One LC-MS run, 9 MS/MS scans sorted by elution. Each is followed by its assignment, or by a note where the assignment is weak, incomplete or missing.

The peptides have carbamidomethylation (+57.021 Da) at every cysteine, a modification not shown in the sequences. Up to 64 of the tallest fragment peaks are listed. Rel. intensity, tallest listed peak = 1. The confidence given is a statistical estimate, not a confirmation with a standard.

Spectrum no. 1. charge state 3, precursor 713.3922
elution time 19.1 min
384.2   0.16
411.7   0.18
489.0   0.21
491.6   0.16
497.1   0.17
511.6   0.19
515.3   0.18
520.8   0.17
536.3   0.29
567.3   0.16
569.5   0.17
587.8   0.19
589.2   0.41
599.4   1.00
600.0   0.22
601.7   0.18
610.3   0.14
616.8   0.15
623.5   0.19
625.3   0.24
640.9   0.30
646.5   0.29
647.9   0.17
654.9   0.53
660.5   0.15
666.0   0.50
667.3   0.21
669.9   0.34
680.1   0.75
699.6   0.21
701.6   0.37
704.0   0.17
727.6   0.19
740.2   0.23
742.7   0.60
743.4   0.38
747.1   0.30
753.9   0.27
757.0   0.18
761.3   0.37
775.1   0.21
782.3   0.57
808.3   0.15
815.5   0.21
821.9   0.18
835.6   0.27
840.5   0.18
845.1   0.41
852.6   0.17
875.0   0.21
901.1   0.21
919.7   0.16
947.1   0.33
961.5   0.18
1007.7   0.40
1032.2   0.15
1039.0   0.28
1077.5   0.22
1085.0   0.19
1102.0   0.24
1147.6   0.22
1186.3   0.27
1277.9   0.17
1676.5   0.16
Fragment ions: no ion series assigned
Assignment: no reliable match

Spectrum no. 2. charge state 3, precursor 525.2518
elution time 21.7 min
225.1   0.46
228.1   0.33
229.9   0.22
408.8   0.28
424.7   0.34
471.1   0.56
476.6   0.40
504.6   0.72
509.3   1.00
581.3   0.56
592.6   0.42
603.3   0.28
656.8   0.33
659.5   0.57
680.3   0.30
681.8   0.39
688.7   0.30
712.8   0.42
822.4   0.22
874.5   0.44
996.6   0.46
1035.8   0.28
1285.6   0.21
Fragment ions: no ion series assigned
Assignment: unassigned

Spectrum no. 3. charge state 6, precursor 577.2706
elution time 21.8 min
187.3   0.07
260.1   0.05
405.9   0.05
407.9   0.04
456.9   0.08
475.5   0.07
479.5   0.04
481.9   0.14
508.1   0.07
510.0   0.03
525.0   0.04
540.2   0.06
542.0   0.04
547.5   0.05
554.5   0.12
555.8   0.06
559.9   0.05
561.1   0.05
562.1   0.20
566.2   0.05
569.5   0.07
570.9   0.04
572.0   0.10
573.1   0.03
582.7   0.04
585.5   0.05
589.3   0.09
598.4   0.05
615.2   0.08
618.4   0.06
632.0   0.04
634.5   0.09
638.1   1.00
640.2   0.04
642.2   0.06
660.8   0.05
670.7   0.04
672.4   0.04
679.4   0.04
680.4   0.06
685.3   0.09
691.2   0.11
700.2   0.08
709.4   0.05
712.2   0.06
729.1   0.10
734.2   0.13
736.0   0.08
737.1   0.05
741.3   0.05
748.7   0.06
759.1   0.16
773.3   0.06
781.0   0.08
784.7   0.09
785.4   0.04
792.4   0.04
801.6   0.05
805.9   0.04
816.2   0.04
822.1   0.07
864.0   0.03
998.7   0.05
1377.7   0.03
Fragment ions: no ion series assigned
Assignment: unknown

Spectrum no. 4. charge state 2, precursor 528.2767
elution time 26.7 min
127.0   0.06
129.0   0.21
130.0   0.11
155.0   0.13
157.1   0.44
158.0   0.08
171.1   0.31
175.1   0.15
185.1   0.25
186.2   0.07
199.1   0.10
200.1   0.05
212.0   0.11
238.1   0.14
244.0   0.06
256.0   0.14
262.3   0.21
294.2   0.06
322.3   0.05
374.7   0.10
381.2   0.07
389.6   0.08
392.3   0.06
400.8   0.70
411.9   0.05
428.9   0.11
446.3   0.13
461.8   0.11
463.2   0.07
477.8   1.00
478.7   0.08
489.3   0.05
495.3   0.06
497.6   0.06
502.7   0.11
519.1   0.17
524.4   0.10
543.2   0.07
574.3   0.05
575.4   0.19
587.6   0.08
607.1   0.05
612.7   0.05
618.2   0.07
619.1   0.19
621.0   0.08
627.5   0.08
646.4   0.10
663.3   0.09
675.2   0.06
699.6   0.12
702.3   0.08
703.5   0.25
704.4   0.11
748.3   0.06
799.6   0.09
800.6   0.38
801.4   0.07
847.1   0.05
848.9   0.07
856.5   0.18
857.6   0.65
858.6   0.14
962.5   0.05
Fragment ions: no ion series assigned
Assignment: unassigned

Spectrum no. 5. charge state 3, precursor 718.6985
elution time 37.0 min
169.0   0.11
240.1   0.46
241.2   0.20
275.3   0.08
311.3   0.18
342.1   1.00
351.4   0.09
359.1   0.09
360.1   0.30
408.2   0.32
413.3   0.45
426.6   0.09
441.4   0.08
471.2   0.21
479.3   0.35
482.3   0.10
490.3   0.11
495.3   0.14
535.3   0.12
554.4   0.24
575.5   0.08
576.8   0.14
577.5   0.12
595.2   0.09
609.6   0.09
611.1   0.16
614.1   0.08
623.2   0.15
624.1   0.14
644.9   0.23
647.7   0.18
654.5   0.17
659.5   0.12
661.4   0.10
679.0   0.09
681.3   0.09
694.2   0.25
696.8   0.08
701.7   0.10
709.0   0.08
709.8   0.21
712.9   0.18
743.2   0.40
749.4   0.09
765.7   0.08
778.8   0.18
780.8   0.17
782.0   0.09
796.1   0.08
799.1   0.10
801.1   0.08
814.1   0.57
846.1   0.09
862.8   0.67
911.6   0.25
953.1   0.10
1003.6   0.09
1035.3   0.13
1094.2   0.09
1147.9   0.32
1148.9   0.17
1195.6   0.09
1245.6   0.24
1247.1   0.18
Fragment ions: no ion series assigned
Assignment: no confident match

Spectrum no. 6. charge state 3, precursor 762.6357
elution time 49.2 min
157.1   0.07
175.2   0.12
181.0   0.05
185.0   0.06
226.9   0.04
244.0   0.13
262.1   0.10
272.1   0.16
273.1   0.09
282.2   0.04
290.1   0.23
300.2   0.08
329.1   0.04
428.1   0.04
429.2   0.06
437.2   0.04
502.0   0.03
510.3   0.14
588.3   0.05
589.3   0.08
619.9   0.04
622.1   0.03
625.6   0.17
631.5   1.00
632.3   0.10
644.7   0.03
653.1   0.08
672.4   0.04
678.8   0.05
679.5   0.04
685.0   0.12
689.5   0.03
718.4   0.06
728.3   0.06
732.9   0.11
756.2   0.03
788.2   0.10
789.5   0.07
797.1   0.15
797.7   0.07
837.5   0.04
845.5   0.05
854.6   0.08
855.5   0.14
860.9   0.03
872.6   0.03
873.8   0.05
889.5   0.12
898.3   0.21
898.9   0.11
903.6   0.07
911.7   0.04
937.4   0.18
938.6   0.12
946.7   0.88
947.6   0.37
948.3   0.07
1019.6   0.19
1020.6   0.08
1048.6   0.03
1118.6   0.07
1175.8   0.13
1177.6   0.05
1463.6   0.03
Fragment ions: no ion series assigned
Assignment: unknown

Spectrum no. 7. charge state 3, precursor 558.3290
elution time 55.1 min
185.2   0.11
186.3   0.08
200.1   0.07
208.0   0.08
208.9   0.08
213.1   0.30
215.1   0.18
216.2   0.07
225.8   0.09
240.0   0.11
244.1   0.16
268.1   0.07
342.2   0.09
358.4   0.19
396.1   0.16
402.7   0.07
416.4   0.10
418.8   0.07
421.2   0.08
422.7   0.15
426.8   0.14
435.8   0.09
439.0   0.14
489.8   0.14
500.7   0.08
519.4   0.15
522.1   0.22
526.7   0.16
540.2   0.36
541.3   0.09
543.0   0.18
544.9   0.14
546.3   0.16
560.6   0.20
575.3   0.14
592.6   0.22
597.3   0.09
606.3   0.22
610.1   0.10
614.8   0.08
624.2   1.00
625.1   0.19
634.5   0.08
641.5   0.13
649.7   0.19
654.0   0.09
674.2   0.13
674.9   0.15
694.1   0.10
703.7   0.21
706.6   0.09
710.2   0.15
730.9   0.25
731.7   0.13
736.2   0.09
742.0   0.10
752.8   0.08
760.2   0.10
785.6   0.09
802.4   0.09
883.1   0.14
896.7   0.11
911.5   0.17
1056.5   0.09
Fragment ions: no ion series assigned
Assignment: no reliable match

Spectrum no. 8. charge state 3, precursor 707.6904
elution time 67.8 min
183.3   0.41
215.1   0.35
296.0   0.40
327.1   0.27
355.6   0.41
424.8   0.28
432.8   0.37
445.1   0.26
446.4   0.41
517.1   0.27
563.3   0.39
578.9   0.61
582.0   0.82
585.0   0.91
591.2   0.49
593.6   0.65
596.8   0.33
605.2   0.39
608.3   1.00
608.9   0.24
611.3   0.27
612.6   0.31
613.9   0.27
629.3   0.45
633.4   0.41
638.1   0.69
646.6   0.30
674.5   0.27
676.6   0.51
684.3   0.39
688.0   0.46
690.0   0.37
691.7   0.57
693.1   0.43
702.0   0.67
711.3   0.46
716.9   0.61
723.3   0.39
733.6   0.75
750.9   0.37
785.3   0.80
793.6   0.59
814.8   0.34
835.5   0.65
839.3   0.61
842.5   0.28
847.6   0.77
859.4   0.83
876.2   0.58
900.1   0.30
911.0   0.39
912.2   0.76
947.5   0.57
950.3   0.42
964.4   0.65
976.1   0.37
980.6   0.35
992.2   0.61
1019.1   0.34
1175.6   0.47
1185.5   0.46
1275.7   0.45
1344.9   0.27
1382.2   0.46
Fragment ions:
y15+++: 608.3
y6: 733.6
y11++: 638.1
prec-H2O+++: 702.0
y8: 947.5
y12++: 711.3
b11: 1275.7
y5: 605.2
y17+++: 684.3
y16++: 976.1
Assignment: AVEERDFPTETIKFGPER
How sure: 0.75
Not ruled out: something else (prob. 0.25)

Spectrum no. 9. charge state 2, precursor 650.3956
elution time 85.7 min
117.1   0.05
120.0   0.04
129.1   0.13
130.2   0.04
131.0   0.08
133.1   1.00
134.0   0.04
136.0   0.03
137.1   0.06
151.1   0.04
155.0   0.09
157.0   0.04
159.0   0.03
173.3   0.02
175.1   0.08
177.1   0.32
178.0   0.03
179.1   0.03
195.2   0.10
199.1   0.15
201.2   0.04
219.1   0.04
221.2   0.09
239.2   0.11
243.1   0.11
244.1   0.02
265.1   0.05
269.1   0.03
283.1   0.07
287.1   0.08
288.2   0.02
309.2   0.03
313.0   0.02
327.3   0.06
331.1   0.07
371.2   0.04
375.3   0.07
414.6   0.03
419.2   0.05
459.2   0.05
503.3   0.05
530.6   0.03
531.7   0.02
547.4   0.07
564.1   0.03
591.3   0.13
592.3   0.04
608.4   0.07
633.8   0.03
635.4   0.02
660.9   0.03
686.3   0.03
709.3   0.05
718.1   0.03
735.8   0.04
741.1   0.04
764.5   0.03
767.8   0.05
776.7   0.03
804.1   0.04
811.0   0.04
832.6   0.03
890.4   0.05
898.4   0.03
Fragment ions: no ion series assigned
Assignment: unidentified

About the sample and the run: Sample species: Homo sapiens. The study asks how the transcriptional cofactor PC4 promotes non-homologous end joining DNA repair and radioresistance in hepatocellular carcinoma cells. Endogenous PC4 was immunoprecipitated from Huh7 cells and its interacting proteins were identified by LC-MS/MS. Huh7 lysates immunoprecipitated with PC4 antibody; proteins reduced (DTT), alkylated (iodoacetamide), trypsin-digested, desalted on C18 ZipTips; nanoLC (EASY-nLC 1000) MS/MS on Orbitrap Fusion; Proteome Discoverer search against Swiss-Prot human. The sample: strain: Huh7; material: cell lysate; treatment: immunoprecipitation with anti-PC4 antibody; extract: anti-PC4 immunoprecipitate. Protease used: trypsin. Mass spectrometer: Orbitrap Fusion. Fragmentation method: HCD. Fragments were measured at unit resolution, so match them within 0.5 m/z.